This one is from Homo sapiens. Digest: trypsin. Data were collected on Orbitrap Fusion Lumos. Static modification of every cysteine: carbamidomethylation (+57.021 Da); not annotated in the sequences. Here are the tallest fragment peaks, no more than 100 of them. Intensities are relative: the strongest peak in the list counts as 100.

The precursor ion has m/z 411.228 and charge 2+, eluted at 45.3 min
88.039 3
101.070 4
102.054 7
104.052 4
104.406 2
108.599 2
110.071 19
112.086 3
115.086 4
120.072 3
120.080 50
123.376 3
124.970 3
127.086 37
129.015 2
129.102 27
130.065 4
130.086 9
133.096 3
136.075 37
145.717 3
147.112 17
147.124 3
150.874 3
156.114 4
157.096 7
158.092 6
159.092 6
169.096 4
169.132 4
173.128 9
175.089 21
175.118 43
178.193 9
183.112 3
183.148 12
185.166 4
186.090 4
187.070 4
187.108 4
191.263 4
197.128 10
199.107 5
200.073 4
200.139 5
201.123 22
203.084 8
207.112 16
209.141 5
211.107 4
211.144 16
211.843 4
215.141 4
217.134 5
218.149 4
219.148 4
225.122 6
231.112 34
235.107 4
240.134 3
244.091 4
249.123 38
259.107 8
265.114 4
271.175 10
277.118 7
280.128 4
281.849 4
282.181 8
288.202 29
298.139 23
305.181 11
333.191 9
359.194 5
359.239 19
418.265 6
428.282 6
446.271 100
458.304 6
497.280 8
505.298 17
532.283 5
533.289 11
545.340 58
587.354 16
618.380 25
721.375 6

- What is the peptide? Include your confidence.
  1. EFVSALR (very high)

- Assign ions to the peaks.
  175.118 -> y(1) | 288.202 -> y(2) | 359.239 -> y(3) | 446.271 -> y(4) | 545.340 -> y(5) | 277.118 -> b(2) | 158.092 -> y(1)-NH3 | 271.175 -> y(2)-NH3 | 259.107 -> b(2)-H2O | 102.054 -> a(1) | 249.123 -> a(2) | 112.086 -> imm R-NH3 | 120.080 -> imm F

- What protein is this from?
  Brefeldin A-inhibited guanine nucleotide-exchange protein 2 (ARFGEF2, Q9Y6D5), residues 721 to 727.